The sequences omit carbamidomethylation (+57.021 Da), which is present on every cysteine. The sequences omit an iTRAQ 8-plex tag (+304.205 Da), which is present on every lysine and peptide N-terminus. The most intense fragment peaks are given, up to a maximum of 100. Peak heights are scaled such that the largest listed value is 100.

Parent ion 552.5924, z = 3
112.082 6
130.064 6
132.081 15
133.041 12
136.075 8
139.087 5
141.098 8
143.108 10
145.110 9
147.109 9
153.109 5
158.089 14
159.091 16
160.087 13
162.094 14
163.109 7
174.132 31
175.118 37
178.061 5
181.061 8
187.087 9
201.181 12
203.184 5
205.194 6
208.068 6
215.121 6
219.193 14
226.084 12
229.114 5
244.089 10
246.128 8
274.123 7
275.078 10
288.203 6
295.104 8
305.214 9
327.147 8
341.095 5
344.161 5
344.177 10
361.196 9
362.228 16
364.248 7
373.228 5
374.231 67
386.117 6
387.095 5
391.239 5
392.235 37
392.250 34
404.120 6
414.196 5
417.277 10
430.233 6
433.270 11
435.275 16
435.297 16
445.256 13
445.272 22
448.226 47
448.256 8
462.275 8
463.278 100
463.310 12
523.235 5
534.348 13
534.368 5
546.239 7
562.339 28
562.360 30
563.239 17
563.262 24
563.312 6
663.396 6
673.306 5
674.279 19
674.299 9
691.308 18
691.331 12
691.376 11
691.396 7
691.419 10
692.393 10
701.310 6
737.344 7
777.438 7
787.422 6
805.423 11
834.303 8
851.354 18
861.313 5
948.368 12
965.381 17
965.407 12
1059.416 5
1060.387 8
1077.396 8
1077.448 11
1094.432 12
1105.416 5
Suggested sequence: SAVENCQDSWR (confident, 99%)
Modified residues: only the fixed ones
Molecular formula: C61[13C]7H106N21[15N]O24S
Precursor error: -7.4 ppm
Share of listed intensity explained: 40%
Backbone bonds with an ion: 10 of 10
Source protein: 6-phosphogluconate dehydrogenase, decarboxylating (PGD, A0ABI8A0Y7)
Residues: 397-407
Taxon: Felis catus
Neutral mass: 1654.755 Da
Residues whose order the peaks leave open: none
Fragment annotation: 159.091 imm W; 175.118 y1; 305.214 cleaved tag; 344.177 y2-NH3; 361.196 y2; 364.248 a1; 392.250 b1; 404.120 int ENC; 414.196 int AVEN; 445.272 b2-H2O; 448.226 y3; 463.278 b2; 534.348 a3; 546.239 y4-NH3; 562.360 b3; 563.262 y4; 663.396 a4; 673.306 y5-H2O; 674.299 y5-NH3; 691.308 y5; 691.396 b4; 777.438 a5; 787.422 b5-H2O; 805.423 b5; 851.354 y6; 948.368 y7-NH3; 965.381 y7; 1077.396 y8-NH3; 1094.432 y8

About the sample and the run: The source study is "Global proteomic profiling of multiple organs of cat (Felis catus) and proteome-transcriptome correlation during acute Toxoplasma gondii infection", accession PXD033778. Organism(s): Felis catus. Recorded for this sample: time: 7 days post-infection. Digestion protease: trypsin. Instrument: TripleTOF 5600.